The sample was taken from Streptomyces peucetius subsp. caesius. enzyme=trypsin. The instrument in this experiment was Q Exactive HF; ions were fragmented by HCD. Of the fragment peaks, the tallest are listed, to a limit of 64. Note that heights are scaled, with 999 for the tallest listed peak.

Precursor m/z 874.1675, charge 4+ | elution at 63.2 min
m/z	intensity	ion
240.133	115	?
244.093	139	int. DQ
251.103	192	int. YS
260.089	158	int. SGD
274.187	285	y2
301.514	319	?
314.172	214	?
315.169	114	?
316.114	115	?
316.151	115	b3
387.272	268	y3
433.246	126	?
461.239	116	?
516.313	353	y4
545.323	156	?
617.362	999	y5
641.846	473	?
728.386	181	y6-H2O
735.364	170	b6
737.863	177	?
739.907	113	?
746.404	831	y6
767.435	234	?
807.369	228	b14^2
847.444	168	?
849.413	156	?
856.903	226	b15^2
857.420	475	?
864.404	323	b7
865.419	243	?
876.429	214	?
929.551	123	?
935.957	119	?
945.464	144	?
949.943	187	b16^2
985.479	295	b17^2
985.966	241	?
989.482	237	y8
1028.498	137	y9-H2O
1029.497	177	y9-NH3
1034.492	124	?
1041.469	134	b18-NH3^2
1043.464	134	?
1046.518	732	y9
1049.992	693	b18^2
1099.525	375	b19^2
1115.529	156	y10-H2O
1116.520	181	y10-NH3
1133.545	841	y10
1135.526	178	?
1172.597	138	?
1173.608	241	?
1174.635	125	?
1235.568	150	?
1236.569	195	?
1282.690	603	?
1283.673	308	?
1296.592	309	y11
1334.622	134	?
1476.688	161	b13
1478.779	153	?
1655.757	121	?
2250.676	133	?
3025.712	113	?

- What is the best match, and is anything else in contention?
  DLSQKYEPSEAVEHVWAEVYSGDQETELVR (0.99)

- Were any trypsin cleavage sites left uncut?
  Number missed: 1, directly after K5.

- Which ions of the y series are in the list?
  y2, y3, y4, y5, y6, y8, y9, y10 and y11.

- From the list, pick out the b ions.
  b3, b6, b7, b13, b14, b15, b16, b17, b18 and b19.

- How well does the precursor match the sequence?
  Computed m/z 874.1653, giving +2.5 ppm error.